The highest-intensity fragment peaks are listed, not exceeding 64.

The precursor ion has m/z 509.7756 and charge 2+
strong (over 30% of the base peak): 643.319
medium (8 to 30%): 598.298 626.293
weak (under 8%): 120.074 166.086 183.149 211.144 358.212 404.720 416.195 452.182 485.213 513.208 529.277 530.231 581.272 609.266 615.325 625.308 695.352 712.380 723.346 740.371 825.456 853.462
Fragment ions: 166.09 y1, 211.14 b2, 358.21 b3, 529.28 b5, 643.32 b6, 740.37 b7, 853.46 b8, 625.31 b6-H2O, 626.29 b6-NH3, 723.35 b7-NH3, 183.15 a2, 615.33 a6, 712.38 a7, 825.46 a8, 416.20 int. PFGN
ID: IPFGNNPIF (0.99)
PTMs: none
Elemental formula: C50H71N11O12
Precursor error: +8.1 ppm
Explained intensity: 81%
Bonds covered: 6 of 8
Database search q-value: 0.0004
Precursor neutral mass: 1017.537 Da

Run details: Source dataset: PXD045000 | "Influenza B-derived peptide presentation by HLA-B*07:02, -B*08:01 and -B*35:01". Species sampled: Homo sapiens. These are peptides measured without any protease digest. Data acquired on Q Exactive.